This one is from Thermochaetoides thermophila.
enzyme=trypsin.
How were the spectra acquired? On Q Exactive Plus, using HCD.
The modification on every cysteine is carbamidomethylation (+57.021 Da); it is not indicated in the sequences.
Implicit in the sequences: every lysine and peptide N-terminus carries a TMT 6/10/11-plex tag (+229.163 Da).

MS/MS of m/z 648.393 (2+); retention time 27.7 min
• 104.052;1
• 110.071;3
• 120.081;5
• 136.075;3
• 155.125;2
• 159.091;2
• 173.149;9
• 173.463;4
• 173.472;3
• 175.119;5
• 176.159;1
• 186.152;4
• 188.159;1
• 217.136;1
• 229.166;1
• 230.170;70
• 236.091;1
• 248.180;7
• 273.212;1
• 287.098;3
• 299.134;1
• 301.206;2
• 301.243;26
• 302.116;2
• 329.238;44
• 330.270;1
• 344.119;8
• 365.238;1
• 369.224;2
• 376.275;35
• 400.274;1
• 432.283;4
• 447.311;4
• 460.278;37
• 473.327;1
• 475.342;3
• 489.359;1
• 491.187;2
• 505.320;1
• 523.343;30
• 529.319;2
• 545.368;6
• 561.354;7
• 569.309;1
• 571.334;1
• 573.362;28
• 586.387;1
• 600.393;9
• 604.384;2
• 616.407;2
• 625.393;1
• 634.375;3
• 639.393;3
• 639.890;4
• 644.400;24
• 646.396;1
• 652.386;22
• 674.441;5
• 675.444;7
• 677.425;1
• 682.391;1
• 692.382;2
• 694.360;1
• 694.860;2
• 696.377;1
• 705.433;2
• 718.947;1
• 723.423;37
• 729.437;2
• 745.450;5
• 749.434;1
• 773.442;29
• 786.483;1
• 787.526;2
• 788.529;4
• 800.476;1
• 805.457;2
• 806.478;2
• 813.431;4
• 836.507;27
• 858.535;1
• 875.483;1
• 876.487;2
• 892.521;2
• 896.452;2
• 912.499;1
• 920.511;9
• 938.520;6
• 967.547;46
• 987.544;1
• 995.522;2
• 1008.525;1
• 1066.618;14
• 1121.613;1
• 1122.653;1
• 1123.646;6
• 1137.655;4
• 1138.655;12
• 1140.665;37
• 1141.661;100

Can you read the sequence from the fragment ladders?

The precursor ion (m/z 648.393, charge 2+) has a neutral mass of 1294.771 Da.

y series, read from the C-terminus, beginning at water plus a proton (19.018):
y1 376.275: +357.257 = K(+229.16)
y2 523.343: +147.068 = F
y3 652.386: +129.043 = E
y4 723.423: +71.037 = A
y5 836.507: +113.084 = L/I
y6 967.547: +131.040 = M
From: last y ion; to: whole peptide (MH+); difference: 328.23 = V with the terminal +229.16

b series (read from the N-terminus; start 1.007, a proton):
b1 329.238: +328.231 = V with the terminal +229.16
b2 460.278: +131.040 = M
b3 573.362: +113.084 = L/I
b4 644.400: +71.038 = A
b5 773.442: +129.042 = E
b6 920.511: +147.069 = F
MH+ less water exceeds the last b ion by 357.26, corresponding to K(+229.16)

So the match is VMLAEFK, and its mass works out to 1294.772 Da. The ladders do not distinguish L from I.

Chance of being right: 0.99
Fragment assignments:
- imm(M), 104.052
- imm(F), 120.081
- cleaved tag, 230.170
- a1, 301.243
- b1, 329.238
- y1, 376.275
- a2, 432.283
- b2, 460.278
- y2, 523.343
- a3, 545.368
- b3, 573.362
- a4, 616.407
- y3-18, 634.375
- prec-18^2+, 639.393
- prec-18^2+ 13C, 639.890
- b4, 644.400
- y3, 652.386
- y4, 723.423
- a5, 745.450
- b5, 773.442
- y5, 836.507
- a6, 892.521
- b6, 920.511
- y6, 967.547